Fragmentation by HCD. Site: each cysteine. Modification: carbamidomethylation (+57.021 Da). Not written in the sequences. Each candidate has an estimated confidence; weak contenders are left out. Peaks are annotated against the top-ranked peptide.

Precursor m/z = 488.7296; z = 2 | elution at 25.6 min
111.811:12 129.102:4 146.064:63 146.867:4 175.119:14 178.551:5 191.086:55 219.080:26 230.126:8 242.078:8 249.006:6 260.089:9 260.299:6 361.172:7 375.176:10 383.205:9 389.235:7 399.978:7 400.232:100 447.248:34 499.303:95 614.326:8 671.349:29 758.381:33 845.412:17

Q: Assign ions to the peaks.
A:
  175.119 y1
  191.086 a2
  219.080 b2
  242.078 SGD-H2O internal
  260.089 SGD internal
  383.205 y4-NH3
  400.232 y4
  499.303 y5
  614.326 y6
  671.349 y7
  758.381 y8
  845.412 y9

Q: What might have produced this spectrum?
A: MSSGDVPGAR
Conf.: 99%
Could also be: none

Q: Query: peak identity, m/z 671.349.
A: m/z 671.349 is identified as y7, representing the last 7 residues (GDVPGAR), charge 1+.

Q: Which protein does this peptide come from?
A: Autoimmune regulator (AIRE, O43918), residues 194 to 203.

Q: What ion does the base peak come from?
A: You are looking at y4 at m/z 400.232, which corresponds to the last 4 residues (PGAR), charge 1+.